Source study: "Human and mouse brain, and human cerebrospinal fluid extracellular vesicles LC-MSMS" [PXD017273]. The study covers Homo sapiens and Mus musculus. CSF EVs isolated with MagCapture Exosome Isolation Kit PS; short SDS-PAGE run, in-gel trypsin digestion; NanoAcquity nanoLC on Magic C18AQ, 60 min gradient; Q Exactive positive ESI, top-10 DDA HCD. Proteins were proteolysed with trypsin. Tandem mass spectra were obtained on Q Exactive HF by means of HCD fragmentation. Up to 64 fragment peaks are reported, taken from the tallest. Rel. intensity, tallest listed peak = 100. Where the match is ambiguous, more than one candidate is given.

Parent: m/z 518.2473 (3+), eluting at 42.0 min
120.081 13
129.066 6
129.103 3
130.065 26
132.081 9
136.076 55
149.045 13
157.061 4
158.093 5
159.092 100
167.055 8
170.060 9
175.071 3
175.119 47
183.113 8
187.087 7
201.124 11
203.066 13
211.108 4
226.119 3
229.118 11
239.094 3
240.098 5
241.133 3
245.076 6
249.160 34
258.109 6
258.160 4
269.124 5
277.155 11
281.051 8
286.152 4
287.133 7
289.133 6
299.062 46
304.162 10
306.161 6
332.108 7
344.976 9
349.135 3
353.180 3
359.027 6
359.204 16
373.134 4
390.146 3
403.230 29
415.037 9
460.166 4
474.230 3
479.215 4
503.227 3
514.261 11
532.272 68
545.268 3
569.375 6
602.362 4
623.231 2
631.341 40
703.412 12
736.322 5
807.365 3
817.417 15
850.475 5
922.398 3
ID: LYSDEQWVEVER (0.99)
Molecular formula: C69H101N17O24
Calculated monoisotopic mass: 1551.7205 Da
Matched intensity: 65%
Bonds covered: 8 of 11
Observed mass: 1551.720 Da
Marked peaks: [(136.076, "imm. Y"), (158.093, "y1-NH3"), (159.092, "imm. W"), (175.071, "int. SD-CO"), (175.119, "y1"), (201.124, "int. VE-CO"), (203.066, "int. SD"), (211.108, "int. VE-H2O"), (229.118, "int. VE"), (240.098, "int. EQ-H2O"), (245.076, "int. DE"), (249.160, "a2"), (258.109, "int. EQ"), (277.155, "b2"), (286.152, "y2-H2O"), (287.133, "y2-NH3"), (304.162, "y2"), (332.108, "int. SDE"), (373.134, "int. DEQ"), (403.230, "y3"), (460.166, "int. SDEQ"), (479.215, "b4"), (514.261, "y4-H2O"), (532.272, "y4"), (631.341, "y5"), (736.322, "b6"), (817.417, "y6"), (922.398, "b7")]